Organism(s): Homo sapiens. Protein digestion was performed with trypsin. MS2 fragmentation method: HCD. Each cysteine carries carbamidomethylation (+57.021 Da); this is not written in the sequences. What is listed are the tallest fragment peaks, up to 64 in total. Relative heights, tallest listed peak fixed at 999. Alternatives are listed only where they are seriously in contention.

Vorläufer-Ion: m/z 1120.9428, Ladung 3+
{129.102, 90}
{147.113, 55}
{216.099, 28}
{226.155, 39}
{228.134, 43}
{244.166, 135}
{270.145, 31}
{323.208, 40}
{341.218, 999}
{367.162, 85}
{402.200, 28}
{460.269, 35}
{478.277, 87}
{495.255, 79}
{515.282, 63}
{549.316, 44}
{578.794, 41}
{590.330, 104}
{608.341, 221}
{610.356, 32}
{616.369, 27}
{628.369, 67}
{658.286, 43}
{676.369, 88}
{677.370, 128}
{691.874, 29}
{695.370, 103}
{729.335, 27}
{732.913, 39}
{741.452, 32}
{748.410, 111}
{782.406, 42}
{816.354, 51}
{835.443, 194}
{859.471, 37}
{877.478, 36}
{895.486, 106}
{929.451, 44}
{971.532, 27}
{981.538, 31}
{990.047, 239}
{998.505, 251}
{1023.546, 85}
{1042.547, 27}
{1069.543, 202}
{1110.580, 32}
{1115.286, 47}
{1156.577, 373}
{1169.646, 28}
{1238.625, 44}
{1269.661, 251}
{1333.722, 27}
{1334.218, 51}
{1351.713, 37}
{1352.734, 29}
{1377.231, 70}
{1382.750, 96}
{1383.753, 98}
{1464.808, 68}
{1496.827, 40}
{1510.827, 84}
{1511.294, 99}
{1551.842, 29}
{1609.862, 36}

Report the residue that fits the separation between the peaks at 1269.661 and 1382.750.
The separation is 113.089, consistent with leucine or isoleucine (L/I) at residue mass 113.084.

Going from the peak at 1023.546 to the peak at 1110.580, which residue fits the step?
The gap equals 87.034 and corresponds to serine (S), which has a residue mass of 87.032.

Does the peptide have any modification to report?
Yes, the following: cyclisation to pyroglutamate on the N-terminus.

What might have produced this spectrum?
  (pyro)-QPASKLSSIQSQLLSSLNLLLSAYSAQAHPPK [0.99]

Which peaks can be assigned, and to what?
129.10 is y1-H2O, 147.11 is y1, 216.10 is internal-QS, 226.16 is y2-H2O, 228.13 is internal-LN, 244.17 is y2, 323.21 is y3-H2O, 341.22 is y3, 367.16 is b4, 402.20 is internal-SSLN, 460.27 is y4-H2O, 478.28 is y4, 495.26 is b5, 549.32 is y5, 578.79 is y11^2, 590.33 is b6-H2O, 608.34 is b6, 676.37 is b13^2, 677.37 is y6, 691.87 is y13^2, 695.37 is b7, 732.91 is b14^2, 748.41 is y7, 782.41 is b8, 835.44 is y8, 877.48 is b9-H2O, 895.49 is b9, 981.54 is b19-NH3^2, 990.05 is b19^2, 998.51 is y9, 1023.55 is b10, 1069.54 is y10, 1110.58 is b11, 1156.58 is y11, 1169.65 is y22^2, 1238.63 is b12, 1269.66 is y12, 1333.72 is y25^2, 1334.22 is b26-NH3^2, 1351.71 is b13, 1377.23 is y26^2, 1382.75 is y13, 1383.75 is y13 13C, 1464.81 is b14, 1510.83 is b29^2, 1551.84 is b15, 1609.86 is y15

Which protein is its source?
KN motif and ankyrin repeat domain-containing protein 4 (KANK4, Q5T7N3), residues 591 to 622.

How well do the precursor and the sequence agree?
The error is -0.7 ppm relative to the theoretical m/z of 1120.9436.

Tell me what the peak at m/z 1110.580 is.
That's b11 at m/z 1110.580, in other words the first 11 residues (QPASKLSSIQS), charge 1+.

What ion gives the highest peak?
That's y3 at m/z 341.218, in other words the last 3 residues (PPK), charge 1+.